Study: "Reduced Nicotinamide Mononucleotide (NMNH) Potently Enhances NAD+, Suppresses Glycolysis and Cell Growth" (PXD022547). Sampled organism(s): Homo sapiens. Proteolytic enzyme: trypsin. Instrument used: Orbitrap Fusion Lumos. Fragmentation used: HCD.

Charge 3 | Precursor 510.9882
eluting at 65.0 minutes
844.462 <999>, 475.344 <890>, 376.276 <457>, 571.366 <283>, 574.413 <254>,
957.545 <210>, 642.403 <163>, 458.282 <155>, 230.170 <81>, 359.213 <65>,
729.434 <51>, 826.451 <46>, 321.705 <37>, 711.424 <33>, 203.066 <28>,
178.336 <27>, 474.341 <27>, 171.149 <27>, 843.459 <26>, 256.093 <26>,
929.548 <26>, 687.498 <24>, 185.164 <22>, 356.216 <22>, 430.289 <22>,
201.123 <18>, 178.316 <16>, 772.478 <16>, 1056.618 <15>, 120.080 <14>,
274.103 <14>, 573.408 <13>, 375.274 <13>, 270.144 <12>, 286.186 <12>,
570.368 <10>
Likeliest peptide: (tmt)-EVLASDLVVK(tmt) (confidence 0.99)
Modified residues: a TMT 6/10/11-plex tag on the N-terminus and a TMT 6/10/11-plex tag on K10; Elemental formula: C64[13C]8H125N13[15N]2O20; Monoisotopic mass: 1529.9434 Da; Intensity explained: 92%; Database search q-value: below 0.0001; Observed mass: 1529.943 Da; Stretches of unproven order: none
What each peak is:
ion	m/z
y1	376.276
y2	475.344
y3	574.413
y4	687.498
b1	359.213
b2	458.282
b3	571.366
b4	642.403
b5	729.434
b6	844.462
b7	957.545
b8	1056.618
b5-18	711.424
b6-18	826.451
a2	430.289
a7	929.548
SD internal	203.066
ASD-18 internal	256.093
ASD internal	274.103
cleaved tag	230.170